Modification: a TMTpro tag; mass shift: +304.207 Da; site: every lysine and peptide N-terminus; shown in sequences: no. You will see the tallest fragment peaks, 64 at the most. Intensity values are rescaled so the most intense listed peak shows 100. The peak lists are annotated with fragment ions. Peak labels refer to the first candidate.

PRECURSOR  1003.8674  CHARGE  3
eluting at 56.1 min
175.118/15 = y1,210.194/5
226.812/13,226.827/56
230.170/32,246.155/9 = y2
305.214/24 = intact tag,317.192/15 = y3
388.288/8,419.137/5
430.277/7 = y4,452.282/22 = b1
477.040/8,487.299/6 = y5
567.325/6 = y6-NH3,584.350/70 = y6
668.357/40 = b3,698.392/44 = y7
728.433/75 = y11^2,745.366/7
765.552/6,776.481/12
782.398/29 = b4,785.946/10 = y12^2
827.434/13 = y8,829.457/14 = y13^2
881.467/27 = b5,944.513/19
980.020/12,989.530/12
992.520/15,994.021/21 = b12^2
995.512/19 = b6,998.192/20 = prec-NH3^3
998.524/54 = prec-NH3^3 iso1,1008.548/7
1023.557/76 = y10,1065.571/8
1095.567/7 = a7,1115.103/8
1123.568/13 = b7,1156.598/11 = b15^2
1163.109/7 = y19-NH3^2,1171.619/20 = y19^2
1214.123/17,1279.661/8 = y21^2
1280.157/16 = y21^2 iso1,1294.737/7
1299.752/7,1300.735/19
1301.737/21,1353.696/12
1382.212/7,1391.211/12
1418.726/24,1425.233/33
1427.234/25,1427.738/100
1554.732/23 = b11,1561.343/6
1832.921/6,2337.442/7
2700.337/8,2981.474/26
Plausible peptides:
1) FTDNVNQTQSDKPVENPGIAAR [99%]
Modified residues: only the fixed ones
Chemical formula: C117[13C]14H211N33[15N]4O43
Precursor mass error: -0.3 ppm
Share of listed intensity explained: 56%
Bonds covered: 18 of 21
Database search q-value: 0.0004
Precursor neutral mass: 3008.580 Da

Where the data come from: The proteins were cleaved with trypsin. Mass spectrometer used: Orbitrap Fusion Lumos.